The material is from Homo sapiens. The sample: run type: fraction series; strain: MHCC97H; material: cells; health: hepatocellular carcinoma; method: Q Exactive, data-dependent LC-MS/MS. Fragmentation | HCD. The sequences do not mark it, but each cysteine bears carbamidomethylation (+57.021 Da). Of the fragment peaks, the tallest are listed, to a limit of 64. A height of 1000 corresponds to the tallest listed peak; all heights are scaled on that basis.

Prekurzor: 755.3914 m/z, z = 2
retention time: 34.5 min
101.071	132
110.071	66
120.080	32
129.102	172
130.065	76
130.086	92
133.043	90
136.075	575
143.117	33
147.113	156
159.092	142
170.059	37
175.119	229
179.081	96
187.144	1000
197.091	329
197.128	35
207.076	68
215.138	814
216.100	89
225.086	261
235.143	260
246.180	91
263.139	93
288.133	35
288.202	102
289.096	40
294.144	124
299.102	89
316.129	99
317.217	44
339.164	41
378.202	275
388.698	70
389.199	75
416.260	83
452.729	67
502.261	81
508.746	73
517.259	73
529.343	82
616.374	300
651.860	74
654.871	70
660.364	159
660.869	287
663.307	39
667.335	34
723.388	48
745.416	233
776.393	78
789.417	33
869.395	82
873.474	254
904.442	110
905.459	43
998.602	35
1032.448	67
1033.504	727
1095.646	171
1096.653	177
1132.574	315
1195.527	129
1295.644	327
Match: TIYVCQESLQLR
Confidence: 0.99
Modifications: only the fixed ones
Elemental formula: C65H108N18O21S
Calculated mass: 1508.7657 Da
Bonds covered: 10 of 11
Observed mass: 1508.768 Da
Assigned peaks: 101.071 Imm-Q, 133.043 Imm-C(cam), 136.075 Imm-Y, 175.119 y1, 187.144 a2, 197.128 b2-H2O, 215.138 b2, 235.143 int(YV-CO), 263.139 int(YV), 288.202 y2, 289.096 int(CQ), 378.202 b3, 416.260 y3, 508.746 y8-NH3++, 517.259 y8++, 529.343 y4, 616.374 y5, 745.416 y6, 873.474 y7, 1033.504 y8, 1132.574 y9, 1295.644 y10